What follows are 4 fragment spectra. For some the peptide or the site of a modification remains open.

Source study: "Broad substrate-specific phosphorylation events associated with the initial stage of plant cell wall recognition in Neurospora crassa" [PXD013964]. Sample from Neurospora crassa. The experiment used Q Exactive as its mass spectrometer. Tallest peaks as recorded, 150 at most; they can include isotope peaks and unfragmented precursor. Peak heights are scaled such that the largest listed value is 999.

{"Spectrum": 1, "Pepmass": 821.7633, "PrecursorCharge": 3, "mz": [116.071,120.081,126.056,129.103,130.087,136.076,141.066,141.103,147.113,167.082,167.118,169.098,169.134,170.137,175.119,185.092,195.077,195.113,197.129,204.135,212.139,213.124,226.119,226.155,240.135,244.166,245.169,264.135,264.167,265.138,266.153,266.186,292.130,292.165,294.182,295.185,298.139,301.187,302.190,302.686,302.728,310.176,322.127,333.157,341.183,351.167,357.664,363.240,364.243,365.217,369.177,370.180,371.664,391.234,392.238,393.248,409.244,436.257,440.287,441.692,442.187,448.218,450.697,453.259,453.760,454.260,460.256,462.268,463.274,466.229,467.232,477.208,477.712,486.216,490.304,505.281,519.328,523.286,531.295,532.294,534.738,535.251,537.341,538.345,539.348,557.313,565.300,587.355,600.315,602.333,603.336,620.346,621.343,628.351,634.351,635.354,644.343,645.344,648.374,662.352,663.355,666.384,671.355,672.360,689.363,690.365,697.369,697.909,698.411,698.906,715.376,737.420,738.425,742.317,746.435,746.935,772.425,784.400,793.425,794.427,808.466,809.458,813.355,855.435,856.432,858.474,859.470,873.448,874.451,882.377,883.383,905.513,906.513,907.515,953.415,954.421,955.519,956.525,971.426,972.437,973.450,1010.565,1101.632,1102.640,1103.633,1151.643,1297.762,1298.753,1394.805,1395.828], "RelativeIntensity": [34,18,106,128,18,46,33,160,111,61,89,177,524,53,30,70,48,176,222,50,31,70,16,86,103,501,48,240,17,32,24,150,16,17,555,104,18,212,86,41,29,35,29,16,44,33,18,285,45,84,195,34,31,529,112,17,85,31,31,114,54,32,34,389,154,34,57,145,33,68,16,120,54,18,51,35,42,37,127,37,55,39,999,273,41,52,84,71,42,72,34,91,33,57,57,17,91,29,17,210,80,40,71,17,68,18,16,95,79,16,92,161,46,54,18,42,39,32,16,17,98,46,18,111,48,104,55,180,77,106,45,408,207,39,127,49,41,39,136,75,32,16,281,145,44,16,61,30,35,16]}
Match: no reliable match

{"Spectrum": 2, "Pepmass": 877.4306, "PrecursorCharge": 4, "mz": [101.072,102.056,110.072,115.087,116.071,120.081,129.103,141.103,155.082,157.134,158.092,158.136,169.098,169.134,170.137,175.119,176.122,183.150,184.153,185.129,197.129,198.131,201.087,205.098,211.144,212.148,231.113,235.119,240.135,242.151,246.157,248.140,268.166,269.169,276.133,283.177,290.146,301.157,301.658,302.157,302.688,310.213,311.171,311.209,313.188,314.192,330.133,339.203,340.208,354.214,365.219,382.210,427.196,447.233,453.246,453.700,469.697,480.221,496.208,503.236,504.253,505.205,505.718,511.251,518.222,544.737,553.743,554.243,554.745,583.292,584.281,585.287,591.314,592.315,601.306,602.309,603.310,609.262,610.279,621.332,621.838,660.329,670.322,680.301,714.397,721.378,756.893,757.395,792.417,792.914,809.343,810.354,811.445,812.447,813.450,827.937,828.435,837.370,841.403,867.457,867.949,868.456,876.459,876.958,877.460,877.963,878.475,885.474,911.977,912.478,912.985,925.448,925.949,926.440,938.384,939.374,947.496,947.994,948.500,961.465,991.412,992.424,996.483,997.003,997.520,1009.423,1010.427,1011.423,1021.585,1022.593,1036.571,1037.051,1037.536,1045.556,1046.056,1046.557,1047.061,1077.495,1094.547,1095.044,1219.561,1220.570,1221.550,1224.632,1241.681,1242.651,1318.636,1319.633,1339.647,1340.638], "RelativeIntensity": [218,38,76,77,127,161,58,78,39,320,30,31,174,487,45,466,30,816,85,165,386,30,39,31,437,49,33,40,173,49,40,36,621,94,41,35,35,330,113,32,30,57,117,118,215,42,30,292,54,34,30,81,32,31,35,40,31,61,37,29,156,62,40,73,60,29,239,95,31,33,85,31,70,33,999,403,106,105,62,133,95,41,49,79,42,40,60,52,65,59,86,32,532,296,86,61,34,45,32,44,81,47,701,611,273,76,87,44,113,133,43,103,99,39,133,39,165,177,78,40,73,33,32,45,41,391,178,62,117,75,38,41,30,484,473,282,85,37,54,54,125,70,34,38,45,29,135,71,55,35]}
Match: not identified

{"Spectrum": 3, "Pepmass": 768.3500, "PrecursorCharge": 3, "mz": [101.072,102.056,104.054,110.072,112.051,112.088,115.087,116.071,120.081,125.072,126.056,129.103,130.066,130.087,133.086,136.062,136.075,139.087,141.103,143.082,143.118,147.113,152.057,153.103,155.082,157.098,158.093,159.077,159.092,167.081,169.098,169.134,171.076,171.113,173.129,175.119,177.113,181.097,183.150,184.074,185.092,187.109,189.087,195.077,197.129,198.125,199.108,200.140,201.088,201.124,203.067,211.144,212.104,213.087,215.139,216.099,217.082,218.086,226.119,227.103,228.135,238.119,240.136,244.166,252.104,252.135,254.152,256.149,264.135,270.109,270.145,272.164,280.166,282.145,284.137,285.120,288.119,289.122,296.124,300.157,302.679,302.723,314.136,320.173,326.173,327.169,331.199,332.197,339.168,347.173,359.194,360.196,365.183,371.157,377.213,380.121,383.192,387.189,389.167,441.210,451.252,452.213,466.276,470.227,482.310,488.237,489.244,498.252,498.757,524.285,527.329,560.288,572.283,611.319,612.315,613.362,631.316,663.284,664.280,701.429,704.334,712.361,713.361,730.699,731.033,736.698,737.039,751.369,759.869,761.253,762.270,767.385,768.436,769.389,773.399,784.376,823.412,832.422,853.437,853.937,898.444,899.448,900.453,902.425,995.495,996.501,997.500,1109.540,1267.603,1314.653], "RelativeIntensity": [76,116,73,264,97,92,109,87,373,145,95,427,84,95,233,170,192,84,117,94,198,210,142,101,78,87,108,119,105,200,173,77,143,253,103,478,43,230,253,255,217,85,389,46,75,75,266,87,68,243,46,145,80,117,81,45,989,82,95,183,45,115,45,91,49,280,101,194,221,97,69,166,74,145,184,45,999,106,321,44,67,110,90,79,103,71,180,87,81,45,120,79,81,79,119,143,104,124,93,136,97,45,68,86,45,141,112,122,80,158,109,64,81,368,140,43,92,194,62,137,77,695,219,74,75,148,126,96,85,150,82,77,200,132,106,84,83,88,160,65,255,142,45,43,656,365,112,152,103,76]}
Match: none found

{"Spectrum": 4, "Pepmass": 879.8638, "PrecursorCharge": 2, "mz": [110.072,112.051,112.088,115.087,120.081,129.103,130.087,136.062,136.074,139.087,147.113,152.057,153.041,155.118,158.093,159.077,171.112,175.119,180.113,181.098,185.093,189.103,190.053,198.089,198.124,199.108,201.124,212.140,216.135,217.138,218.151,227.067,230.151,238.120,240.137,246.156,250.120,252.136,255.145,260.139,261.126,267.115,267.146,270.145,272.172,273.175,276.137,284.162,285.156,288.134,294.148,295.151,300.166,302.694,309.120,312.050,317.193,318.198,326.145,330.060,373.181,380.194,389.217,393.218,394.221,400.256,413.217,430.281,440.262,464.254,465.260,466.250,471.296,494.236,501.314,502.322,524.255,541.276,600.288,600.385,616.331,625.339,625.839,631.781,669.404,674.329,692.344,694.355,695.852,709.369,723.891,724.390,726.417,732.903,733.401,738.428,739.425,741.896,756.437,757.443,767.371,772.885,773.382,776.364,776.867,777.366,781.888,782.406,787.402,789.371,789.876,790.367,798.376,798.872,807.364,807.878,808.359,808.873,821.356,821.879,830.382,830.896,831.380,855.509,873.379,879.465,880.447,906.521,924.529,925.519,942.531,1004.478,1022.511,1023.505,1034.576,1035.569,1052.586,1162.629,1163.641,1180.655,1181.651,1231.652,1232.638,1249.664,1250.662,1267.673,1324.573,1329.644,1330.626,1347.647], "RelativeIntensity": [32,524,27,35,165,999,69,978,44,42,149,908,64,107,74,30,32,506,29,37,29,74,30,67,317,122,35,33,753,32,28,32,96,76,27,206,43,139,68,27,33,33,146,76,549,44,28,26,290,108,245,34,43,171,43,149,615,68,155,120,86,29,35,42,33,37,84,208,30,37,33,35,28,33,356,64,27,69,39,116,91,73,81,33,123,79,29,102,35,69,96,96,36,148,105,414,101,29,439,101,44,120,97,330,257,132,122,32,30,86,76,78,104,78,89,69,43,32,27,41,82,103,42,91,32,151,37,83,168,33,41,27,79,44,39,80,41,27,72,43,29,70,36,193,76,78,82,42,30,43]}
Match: SKS(ph)QQS(ph)VSS(ph)VAIAAR
Confidence in the match: 95%
Theoretical neutral mass: 1757.7152 Da | Cleavages seen: 7 of 14
Ions assigned: y1 = 175.119, y2 = 246.156, y3 = 317.193, y4 = 430.281, y5 = 501.314, y6 = 600.385, b2 = 216.135, y1-NH3 = 158.093, y3-NH3 = 300.166, y7-H3PO4 = 669.404, y8-H3PO4 = 756.437, y9-H3PO4 = 855.509, y10-H3PO4 = 1022.511, b2-H2O = 198.124, b2-NH3 = 199.108, b3-H3PO4 = 285.156, b4-H3PO4 = 413.217, b5-H3PO4 = 541.276, immonium R-NH3 = 112.088, b2 iso1 = 217.138, y3 iso1 = 318.198, y5 iso1 = 502.322, y8-H3PO4 iso1 = 757.443, y10-H3PO4 iso1 = 1023.505